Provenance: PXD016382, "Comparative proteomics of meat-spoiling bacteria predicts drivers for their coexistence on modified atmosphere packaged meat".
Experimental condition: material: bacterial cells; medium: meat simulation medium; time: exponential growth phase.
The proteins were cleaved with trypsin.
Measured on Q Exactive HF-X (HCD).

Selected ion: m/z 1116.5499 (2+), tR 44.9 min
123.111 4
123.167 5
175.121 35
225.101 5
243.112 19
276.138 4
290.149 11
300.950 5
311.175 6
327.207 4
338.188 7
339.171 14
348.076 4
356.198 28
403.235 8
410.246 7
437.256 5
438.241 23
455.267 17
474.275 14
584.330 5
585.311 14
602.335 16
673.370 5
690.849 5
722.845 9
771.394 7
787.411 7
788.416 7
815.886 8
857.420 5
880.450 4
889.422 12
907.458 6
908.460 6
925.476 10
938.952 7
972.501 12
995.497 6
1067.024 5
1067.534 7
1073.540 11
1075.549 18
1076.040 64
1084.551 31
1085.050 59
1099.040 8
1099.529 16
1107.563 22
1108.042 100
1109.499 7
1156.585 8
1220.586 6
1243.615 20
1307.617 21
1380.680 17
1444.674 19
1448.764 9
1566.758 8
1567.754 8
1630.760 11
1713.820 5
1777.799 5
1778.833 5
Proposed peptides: {"QNIVFWHSM[Oxidation]TGQNAQAIDR": "high, 99%"}
Modified residues: oxidation on M9 | Molecular formula: C96H146N30O30S | Theoretical neutral mass: 2231.0542 Da | Explained intensity: 76% | Backbone bonds with an ion: 16 of 18 | Precursor neutral mass: 2231.085 Da | Order not fixed by the main ion series: Q1-N2, G11-Q12
Peak assignments:
ion	m/z
y(1)	175.12
y(2)	290.15
y(3)	403.24
y(4)	474.28
y(6)	673.37
y(7)	787.41
y(9)	972.50
y(10)	1073.54
y(11)	1220.59
y(12)	1307.62
y(13)	1444.67
y(13)++	722.85
y(15)++	889.42
y(16)++	938.95
y(17)++	995.50
b(2)	243.11
b(3)	356.20
b(4)	455.27
b(5)	602.34
b(6)	788.42
b(7)	925.48
b(14)	1630.76
b(14)++	815.89
y(11)-CH4SO	1156.59
y(12)-CH4SO	1243.62
y(13)-CH4SO	1380.68
y(14)-CH4SO	1566.76
y(15)-CH4SO	1713.82
y(15)-CH4SO++	857.42
b(2)-H2O	225.10
b(3)-H2O	338.19
b(3)-NH3	339.17
b(4)-H2O	437.26
b(4)-NH3	438.24
b(5)-H2O	584.33
b(5)-NH3	585.31
b(6)-NH3	771.39
b(7)-H2O	907.46
b(7)-NH3	908.46
p-CH4SO++	1084.55
p-NH3++	1108.04
internal NIV	327.21
p-CH4SO++ iso1	1085.05
y(14)-CH4SO iso1	1567.75